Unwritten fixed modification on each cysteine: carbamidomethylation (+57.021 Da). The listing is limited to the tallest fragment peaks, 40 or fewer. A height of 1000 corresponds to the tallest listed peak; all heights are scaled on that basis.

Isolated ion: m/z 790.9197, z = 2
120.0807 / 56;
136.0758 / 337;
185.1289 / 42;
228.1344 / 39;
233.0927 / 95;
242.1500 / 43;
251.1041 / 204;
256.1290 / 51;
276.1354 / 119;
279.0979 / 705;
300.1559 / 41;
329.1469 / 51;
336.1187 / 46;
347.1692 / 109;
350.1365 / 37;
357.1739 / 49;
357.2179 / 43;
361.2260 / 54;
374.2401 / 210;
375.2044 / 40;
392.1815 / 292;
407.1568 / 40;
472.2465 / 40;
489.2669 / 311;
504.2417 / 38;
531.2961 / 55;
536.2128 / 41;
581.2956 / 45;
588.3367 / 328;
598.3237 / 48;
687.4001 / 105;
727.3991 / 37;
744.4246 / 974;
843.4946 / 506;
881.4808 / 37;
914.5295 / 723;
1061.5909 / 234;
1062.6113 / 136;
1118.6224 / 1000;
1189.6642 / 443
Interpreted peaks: 120.0807: imm. F, 136.0758: imm. Y, 185.1289: int(LA), 228.1344: int(NL), 242.1500: int(LAG), 251.1041: a2, 276.1354: int(AGF), 279.0979: b2, 300.1559: int(DLA), 329.1469: int(VDN), 347.1692: int(AGFA), 357.1739: int(DLAG), 357.2179: y3-NH3, 374.2401: y3, 375.2044: int(GFAV), 392.1815: b3, 489.2669: y4, 588.3367: y5, 687.4001: y6, 727.3991: y7-NH3, 744.4246: y7, 843.4946: y8, 914.5295: y9, 1061.5909: y10, 1118.6224: y11, 1189.6642: y12
Peptide: YDLAGFAVGVVDNLK 99%
Modified residues: none | Calculated mass: 1579.8246 Da | Precursor mass error: +0.2 ppm | Share of listed intensity explained: 90% | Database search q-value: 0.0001 | Precursor neutral mass: 1579.825 Da

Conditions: Species listed for the study: Spodoptera frugiperda and Trichoplusia ni. Sample conditions: strain: High Five; material: cells; extract: tryptic peptides, high pH reversed-phase prefractionated; method: MaxQuant Andromeda peak list, HCD FTMS. The protease here was trypsin. Fragment peaks have been charge-reduced to 1+ wherever their charge could be determined.